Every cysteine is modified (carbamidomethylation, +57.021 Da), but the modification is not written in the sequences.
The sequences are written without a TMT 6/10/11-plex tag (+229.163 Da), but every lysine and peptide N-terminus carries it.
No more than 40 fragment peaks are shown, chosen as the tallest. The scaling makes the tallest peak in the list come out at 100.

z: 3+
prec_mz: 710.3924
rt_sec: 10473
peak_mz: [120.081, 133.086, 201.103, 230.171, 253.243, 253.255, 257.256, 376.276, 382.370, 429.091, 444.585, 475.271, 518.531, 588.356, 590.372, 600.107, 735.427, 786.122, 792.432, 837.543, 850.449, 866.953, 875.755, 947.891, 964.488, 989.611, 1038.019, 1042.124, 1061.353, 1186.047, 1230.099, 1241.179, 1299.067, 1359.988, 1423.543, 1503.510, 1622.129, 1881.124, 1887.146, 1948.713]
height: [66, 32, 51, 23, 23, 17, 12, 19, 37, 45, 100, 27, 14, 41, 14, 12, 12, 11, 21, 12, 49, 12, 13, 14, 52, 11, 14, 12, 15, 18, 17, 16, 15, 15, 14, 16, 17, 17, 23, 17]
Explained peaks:
m/z 120.081: immonium F
m/z 230.171: cleaved tag
m/z 376.276: y1
m/z 475.271: b3
m/z 588.356: b4
m/z 590.372: y3
m/z 735.427: b5
m/z 792.432: y5
m/z 850.449: b6
m/z 964.488: b7
ID: SGTIFDNFLISDDVK (high)
Mods: only the fixed ones | Chemical formula: C91[13C]8H155N19[15N]2O30 | Mass error: +4.5 ppm | Bonds covered: 8 of 14 | Taxon: Cyprinodon variegatus

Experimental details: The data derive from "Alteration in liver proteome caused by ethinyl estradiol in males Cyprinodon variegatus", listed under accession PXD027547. Species of origin: Cyprinodon variegatus. Sample conditions: run type: fraction series; material: liver; sex: male; TMT mix: 5 ethinyl estradiol 100 ng/L pools and 5 solvent control (DMSO) pools; time: 7 days exposure. The peptides result from digestion with trypsin. Instrument: LTQ Orbitrap Elite.